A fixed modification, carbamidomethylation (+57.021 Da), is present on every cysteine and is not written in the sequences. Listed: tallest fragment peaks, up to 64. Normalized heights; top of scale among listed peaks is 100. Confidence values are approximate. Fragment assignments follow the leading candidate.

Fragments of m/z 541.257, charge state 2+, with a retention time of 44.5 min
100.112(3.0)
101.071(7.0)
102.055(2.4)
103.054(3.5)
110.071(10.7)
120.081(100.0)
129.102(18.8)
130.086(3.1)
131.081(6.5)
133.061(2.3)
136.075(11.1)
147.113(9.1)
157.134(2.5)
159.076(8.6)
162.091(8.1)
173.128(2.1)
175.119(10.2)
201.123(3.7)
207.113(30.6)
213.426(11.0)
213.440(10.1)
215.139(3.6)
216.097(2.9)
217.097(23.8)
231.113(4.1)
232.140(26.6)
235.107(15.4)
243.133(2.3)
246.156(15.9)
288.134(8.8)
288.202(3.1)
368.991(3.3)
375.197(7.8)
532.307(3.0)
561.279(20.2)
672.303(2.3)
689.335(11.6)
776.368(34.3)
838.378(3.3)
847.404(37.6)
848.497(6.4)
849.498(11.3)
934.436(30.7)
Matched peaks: 101.071 [imm Q], 102.055 [imm E], 120.081 [imm F], 131.081 [internal SA-CO], 159.076 [internal SA], 175.119 [y(1)], 207.113 [a(2)], 216.097 [internal SQ], 217.097 [b(2)-H2O], 235.107 [b(2)], 246.156 [y(2)], 288.134 [b(3)-H2O], 375.197 [y(3)], 561.279 [y(4)], 672.303 [y(5)-NH3], 689.335 [y(5)], 776.368 [y(6)], 847.404 [y(7)], 934.436 [y(8)]
Candidates:
- FSASQWEAR	very high, 99%
Modifications: none | Molecular formula: C48H68N14O15 | Share of listed intensity explained: 69% | Taxon: Mus musculus | Precursor neutral mass: 1080.499 Da | Order taken from the database: none

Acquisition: organism=Mus musculus. Recorded for this sample: strain: mHippoE-2; material: hippocampal cell line lysate; extract: RNA pulldown, streptavidin-agarose, biotin elution. Protease used: trypsin. For these measurements the instrument was Q Exactive HF.